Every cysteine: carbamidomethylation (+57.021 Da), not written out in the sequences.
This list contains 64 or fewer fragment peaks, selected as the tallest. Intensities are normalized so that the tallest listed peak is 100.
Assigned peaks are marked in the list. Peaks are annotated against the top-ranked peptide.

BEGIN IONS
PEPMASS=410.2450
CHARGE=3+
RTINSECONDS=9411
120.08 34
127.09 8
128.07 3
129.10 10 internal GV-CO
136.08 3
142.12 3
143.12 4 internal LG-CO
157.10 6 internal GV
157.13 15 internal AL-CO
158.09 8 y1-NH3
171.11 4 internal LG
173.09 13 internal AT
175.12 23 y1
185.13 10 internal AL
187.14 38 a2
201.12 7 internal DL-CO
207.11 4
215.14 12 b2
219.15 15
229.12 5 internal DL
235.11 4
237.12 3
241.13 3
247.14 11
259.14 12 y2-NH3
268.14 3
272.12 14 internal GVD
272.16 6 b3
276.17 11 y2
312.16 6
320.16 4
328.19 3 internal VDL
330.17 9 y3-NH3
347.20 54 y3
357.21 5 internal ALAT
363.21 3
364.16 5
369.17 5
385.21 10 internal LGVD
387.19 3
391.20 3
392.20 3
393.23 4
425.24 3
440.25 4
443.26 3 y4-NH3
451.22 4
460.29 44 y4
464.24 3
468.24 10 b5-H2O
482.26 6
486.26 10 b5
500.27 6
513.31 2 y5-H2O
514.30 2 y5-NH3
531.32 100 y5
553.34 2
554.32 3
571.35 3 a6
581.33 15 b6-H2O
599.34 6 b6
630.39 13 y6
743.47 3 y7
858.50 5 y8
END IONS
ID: TLGVDLVALATR
Assignment confidence: confident, 99%
Alternatives: nothing close
Mods: none; Precursor mass error: -4.5 ppm; Share of listed intensity explained: 76%; Backbone bonds with an ion: 10 of 11

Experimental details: Source species: Homo sapiens. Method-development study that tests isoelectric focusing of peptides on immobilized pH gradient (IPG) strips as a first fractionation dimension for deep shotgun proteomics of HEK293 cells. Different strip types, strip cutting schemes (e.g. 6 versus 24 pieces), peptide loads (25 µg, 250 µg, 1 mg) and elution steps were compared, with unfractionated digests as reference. Sample conditions: run type: fraction series; strain: HEK293; material: cells; dose: 250 µg peptide; fraction: 04. Proteins were cut into peptides with trypsin. The technique used to fragment the peptides was HCD.